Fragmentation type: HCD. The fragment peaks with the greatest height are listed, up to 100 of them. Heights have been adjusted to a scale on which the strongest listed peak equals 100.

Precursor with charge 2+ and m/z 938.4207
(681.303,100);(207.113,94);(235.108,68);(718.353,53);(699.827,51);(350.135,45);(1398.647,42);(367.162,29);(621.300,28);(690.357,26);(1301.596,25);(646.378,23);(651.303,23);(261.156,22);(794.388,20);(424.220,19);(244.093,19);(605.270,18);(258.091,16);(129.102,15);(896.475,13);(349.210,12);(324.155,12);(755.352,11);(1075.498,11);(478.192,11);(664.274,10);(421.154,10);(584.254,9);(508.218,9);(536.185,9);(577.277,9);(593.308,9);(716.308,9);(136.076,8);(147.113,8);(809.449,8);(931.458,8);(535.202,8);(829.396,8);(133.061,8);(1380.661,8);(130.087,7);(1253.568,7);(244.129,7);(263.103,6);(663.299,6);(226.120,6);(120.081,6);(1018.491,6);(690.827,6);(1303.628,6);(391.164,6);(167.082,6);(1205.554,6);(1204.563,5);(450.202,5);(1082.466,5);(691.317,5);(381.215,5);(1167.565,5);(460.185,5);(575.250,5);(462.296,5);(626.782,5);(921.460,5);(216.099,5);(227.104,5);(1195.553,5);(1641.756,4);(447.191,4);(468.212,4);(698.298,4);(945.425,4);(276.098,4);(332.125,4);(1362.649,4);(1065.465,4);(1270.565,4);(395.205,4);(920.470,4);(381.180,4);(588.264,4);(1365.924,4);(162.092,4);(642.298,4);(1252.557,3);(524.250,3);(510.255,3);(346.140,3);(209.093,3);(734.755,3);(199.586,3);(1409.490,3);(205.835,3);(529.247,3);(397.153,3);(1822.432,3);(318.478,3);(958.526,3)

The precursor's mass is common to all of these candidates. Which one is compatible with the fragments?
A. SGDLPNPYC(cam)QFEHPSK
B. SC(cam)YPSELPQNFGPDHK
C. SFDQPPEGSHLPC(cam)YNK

C
Matched b and y ions stand at 1 for A, 1 for B and 21 for C.

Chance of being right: 0.99
Fragment assignments: immonium F (120.08) | y1-H2O (129.10) | y1-NH3 (130.09) | immonium Y (136.08) | y1 (147.11) | a2 (207.11) | PE-H2O internal (209.09) | DQ-CO internal (216.10) | QP internal (226.12) | PE internal (227.10) | b2 (235.11) | DQ internal (244.09) | y2-NH3 (244.13) | PC(cam) internal (258.09) | y2 (261.16) | FD internal (263.10) | PPE internal (324.16) | b3-H2O (332.13) | b3 (350.14) | PPEG internal (381.18) | FDQ internal (391.16) | GSHL internal (395.21) | PC(cam)Y internal (421.15) | y3 (424.22) | a4 (450.20) | b4-H2O (460.19) | PPEGS internal (468.21) | b4 (478.19) | PEGSH internal (508.22) | y9-H2O^2 (529.25) | PC(cam)YN internal (535.20) | b5 (575.25) | y4 (584.25) | PPEGSH internal (605.27) | PEGSHL internal (621.30) | y11-H2O^2 (642.30) | y11^2 (651.30) | y5-NH3 (664.27) | y5 (681.30) | y12-H2O^2 (690.83) | y12-NH3^2 (691.32) | y12^2 (699.83) | y13-NH3^2 (755.35) | y6 (794.39) | y7 (931.46) | y8 (1018.49) | y9 (1075.50) | b10 (1082.47) | b11 (1195.55) | y10 (1204.56) | y11 (1301.60) | y12-H2O (1380.66) | y12 (1398.65) | y14 (1641.76)